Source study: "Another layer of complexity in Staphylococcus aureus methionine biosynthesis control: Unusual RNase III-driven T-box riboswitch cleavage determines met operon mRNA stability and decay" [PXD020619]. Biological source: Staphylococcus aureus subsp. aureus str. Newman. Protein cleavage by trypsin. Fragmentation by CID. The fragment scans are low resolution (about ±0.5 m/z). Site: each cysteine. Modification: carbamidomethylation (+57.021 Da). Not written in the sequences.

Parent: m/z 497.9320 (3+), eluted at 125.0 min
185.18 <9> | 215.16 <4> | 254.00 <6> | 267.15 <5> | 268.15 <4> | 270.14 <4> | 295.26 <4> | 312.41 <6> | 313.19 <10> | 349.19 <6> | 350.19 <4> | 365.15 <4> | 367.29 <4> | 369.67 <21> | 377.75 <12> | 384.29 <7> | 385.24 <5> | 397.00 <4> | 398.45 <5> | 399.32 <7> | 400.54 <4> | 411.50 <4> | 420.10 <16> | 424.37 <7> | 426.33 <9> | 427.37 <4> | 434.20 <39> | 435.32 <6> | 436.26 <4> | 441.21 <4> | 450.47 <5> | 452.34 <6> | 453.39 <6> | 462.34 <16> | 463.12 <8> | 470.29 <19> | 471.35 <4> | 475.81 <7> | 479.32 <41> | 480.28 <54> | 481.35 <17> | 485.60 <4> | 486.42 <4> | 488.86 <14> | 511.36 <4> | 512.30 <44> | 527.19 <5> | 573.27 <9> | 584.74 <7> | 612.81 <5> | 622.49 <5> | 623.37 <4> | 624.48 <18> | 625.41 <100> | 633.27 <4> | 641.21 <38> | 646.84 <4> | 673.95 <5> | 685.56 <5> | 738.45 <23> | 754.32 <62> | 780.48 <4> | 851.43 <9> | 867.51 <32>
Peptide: FSDYQLILDELK[Label:13C(6)15N(2)]
Confidence in the match: 99%
Not ruled out: none
Calculated mass: 1490.7748 Da
Backbone bonds with an ion: 5 of 11
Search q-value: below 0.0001
Protein match: Uncharacterized protein (NWMN_0534, A0A0H3KB62)
Protein positions: 4-15
Organism: Staphylococcus aureus
Neutral mass: 1490.774 Da
Order taken from the database: F1-Q5, D9-E10, L11-K12
Identified fragments:
  512.30 y(4)
  625.41 y(5)
  313.19 y(5)²⁺
  738.45 y(6)
  369.67 y(6)²⁺
  851.43 y(7)
  426.33 y(7)²⁺
  641.21 b(5)
  754.32 b(6)
  377.75 b(6)²⁺
  867.51 b(7)
  434.20 b(7)²⁺
  612.81 b(10)²⁺